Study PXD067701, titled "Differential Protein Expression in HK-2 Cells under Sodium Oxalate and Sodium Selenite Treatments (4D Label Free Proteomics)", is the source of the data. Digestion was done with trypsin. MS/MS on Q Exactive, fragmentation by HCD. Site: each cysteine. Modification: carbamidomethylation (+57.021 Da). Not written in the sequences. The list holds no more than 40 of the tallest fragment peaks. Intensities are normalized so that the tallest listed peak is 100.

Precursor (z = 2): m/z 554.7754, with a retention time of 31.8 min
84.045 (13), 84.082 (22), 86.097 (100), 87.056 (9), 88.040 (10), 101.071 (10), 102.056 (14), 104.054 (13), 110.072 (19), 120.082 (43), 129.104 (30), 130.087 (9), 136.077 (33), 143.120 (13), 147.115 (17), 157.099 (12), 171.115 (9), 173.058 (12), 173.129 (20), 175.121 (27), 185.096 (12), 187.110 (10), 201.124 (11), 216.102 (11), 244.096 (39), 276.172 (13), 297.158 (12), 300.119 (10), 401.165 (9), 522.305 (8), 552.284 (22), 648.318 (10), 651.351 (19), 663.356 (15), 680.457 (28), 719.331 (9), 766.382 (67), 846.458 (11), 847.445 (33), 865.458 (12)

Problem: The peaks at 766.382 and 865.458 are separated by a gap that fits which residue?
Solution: Observed difference: 99.076. Matching residue: valine (V). Residue mass: 99.068.

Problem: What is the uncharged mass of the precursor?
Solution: Computed: 1107.536 Da. Method: (m/z − 1.00728) × 2.

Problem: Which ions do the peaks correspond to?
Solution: [(84.045, "imm E-H2O"), (88.040, "imm D"), (102.056, "imm E"), (120.082, "imm F"), (173.058, "b2"), (175.121, "y1"), (216.102, "a3"), (244.096, "b3"), (276.172, "y2"), (552.284, "y4"), (651.351, "y5"), (766.382, "y6"), (847.445, "y7-H2O"), (865.458, "y7")]

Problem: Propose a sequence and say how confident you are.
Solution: GDAVDVFETR, 99%